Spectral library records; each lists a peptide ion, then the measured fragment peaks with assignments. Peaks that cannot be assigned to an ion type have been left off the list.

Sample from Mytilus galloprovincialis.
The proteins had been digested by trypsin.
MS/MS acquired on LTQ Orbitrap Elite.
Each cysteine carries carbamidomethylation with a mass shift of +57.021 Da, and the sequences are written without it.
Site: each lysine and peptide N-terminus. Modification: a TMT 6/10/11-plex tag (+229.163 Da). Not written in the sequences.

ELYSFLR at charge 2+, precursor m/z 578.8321
(112.087, 75) = Imm-R-NH3
(120.081, 632) = Imm-F
(136.076, 211) = Imm-Y
(158.093, 131) = y1-NH3
(175.119, 634) = y1
(230.171, 384) = cleaved tag
(271.177, 156) = y2-NH3
(288.204, 106) = y2
(331.218, 169) = a1
(346.175, 58) = int LYS-H2O
(359.214, 347) = b1
(364.188, 127) = int LYS
(444.303, 94) = a2
(472.298, 380) = b2
(635.360, 520) = b3
(685.366, 183) = y5
(694.396, 94) = a4
(704.380, 226) = b4-H2O
(722.394, 999) = b4
(798.451, 402) = y6
(841.463, 325) = a5
(851.448, 118) = b5-H2O
(869.469, 255) = b5
Posterior probability: 0.98

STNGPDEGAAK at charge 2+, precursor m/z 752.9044
(230.170, 999) = cleaved tag
(289.206, 132) = a1
(418.250, 162) = b2
(532.292, 306) = b3
(575.371, 350) = y4
(589.313, 282) = b4
(704.413, 417) = y5
(784.367, 148) = b6-NH3
(801.390, 370) = b6
(916.488, 474) = y7
(987.461, 185) = b8
(1030.498, 164) = a9
(1058.484, 216) = b9
(1087.557, 274) = y9
(1188.610, 199) = y10
Posterior probability: 0.99